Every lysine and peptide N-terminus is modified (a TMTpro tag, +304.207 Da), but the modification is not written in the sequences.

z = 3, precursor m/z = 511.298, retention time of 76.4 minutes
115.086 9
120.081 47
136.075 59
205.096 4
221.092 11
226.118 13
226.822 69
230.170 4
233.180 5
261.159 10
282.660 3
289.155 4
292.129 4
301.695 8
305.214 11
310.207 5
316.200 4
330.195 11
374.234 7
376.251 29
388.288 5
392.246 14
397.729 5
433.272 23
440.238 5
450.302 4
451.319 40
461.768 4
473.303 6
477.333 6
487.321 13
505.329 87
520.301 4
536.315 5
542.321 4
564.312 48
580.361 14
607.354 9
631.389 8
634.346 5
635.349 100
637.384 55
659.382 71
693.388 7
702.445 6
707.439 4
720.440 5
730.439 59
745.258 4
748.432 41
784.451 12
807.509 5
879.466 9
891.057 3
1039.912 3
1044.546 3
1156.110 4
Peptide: GAMALFGEK (confidence 0.95)
Molecular formula: C57[13C]14H116N12[15N]4O18S; Theoretical neutral mass: 1530.8725 Da; Matched intensity: 40%; Backbone bonds with an ion: 7 of 8; Neutral mass: 1530.872 Da; Order not fixed by the main ion series: G1-A2
Fragment matches:
mz,ion
635.349,b4
637.384,y3
564.312,b3
120.081,imm. F
748.432,b5
451.319,y1
433.272,b2
580.361,y2
784.451,y4
305.214,whole tag
607.354,a4
720.440,a5
536.315,a3

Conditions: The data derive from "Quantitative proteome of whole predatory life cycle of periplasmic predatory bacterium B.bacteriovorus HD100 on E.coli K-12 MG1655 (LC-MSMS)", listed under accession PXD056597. organism=Bdellovibrio bacteriovorus HD100. The sample: strain: HD100 and K-12 MG1655; material: cell pellet; genotype: wild type; medium: Ca/HEPES buffer. The peptides result from digestion with trypsin. Spectra were acquired on Orbitrap Fusion Lumos.